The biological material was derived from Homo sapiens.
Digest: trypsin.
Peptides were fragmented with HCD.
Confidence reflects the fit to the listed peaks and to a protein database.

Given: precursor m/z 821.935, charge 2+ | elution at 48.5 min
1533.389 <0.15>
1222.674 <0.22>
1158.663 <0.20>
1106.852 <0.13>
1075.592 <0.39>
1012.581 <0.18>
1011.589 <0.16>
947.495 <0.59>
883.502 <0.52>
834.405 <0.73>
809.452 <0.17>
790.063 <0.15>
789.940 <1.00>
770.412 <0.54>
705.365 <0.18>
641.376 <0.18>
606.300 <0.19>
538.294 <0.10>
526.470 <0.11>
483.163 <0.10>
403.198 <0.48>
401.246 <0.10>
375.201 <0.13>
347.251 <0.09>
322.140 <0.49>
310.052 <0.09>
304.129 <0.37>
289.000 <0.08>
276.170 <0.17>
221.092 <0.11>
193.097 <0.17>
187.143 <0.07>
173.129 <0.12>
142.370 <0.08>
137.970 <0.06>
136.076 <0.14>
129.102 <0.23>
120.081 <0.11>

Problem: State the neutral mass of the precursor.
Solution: Evaluating 2 × (m/z − 1.00728) gives 1641.855 Da.

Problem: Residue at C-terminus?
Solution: Arginine, written R.

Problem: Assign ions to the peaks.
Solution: 606.300 is y5, 705.365 is y6 +V, 834.405 is y7 +E, 947.495 is y8 +I, 1075.592 is y9 +K, 538.294 is y9^2, 1222.674 is y10 +F, 221.092 is b2 +GY, 322.140 is b3 +T, 809.452 is b7, 770.412 is y7-CH4SO, 883.502 is y8-CH4SO, 1011.589 is y9-CH4SO, 1158.663 is y10-CH4SO, 304.129 is b3-H2O, 403.198 is b4-H2O, 193.097 is a2, 276.170 is internal-FK, 120.081 is immonium F, 136.076 is immonium Y

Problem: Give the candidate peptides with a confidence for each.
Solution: GYTVFKIEVLM(+15.99)NGR
Est. probability: 99%

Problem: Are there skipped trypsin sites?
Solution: The chain stayed uncut after K6, which makes 1.

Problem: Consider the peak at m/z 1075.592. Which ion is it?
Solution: The peak at m/z 1075.592 belongs to y9, i.e. the last 9 residues (KIEVLMNGR), charge 1+.

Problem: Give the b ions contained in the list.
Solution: b2, b3 and b7.

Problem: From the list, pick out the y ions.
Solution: y5, y6, y7, y8, y9 and y10.